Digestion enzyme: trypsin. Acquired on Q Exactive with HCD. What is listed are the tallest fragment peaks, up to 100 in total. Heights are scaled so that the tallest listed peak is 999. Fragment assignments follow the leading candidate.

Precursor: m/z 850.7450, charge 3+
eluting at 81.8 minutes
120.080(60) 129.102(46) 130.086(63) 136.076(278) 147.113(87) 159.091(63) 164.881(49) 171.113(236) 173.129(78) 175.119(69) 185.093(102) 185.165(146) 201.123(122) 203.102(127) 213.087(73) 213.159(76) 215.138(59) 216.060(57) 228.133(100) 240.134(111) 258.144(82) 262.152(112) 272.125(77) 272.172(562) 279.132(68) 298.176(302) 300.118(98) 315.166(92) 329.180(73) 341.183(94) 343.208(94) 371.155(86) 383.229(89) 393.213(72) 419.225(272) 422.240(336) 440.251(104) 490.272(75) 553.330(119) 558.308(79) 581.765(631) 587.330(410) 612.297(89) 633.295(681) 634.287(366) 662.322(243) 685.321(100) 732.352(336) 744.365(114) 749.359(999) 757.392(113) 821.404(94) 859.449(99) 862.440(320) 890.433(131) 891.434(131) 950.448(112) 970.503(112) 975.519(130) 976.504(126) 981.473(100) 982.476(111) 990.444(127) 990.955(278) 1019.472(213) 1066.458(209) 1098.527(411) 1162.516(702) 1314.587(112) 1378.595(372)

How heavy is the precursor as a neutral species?
In daltons, 2549.213, from (m/z − 1.00728) × 3.

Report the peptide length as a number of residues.
It has 23 residues.

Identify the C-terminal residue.
The residue is arginine (R).

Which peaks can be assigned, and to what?
175.119 y1 +R; 272.172 y2 +P; 343.208 y3 +A; 490.272 y4 +F; 587.330 y5 +P; 821.404 y7 +M(ox)S; 950.448 y8 +E; 1162.516 y10 +PD; 581.765 y10++; 1378.595 y12 +DT; 203.102 b2 +TT; 558.308 b5 +ILE; 859.449 b8 +VMA; 1098.527 y10-CH4SO; 1314.587 y12-CH4SO; 185.093 b2-H2O; 298.176 b3-H2O; 970.503 b9-H2O; 272.125 AEA internal; 120.080 F immonium

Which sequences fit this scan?
TTILEVMAEAIDTPDEM(ox)SPFAPR, high, 99%

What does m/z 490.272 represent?
The peak at m/z 490.272 is assigned to y4, which represents the last 4 residues (FAPR), charge 1+.

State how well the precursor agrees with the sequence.
The mass error is +4.0 ppm, as the calculated m/z is 850.7416.